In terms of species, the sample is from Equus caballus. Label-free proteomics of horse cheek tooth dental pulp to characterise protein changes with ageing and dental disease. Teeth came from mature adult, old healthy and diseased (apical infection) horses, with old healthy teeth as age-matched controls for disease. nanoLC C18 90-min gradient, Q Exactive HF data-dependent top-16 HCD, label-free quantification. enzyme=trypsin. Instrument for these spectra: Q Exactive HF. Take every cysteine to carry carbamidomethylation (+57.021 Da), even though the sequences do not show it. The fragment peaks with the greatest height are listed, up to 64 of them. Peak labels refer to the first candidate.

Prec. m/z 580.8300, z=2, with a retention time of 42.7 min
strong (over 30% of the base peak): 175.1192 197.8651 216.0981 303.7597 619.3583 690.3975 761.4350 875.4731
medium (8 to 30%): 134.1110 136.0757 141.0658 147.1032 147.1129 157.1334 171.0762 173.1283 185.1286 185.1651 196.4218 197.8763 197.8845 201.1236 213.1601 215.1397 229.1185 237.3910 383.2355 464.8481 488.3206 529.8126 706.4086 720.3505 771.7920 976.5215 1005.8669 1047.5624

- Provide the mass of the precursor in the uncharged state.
  It is 1159.645 Da, since (m/z − 1.00728) × 2 gives that value.

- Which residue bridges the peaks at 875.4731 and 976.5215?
  The separation is 101.0484, consistent with threonine (T) at residue mass 101.0477.

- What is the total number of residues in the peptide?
  11 residues long.

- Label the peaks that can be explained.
  157.1334  a2
173.1283  internal TV-CO
175.1192  y1
185.1286  b2
185.1651  internal VL-CO
201.1236  internal TV
213.1601  internal VL
216.0981  internal TN
488.3206  y4
619.3583  y5
690.3975  y6
761.4350  y7
875.4731  y8
976.5215  y9
1047.5624  y10

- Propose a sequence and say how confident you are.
  LATNAAMTVLR
Reliability: 99%

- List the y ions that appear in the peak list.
  y1, y4, y5, y6, y7, y8, y9 and y10.

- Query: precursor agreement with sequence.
  Using the theoretical m/z of 580.8264, one obtains an error of +6.1 ppm.

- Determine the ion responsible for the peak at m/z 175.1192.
  m/z 175.1192 is identified as y1, representing the last residue (R), charge 1+.

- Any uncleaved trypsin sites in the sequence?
  Count: 0.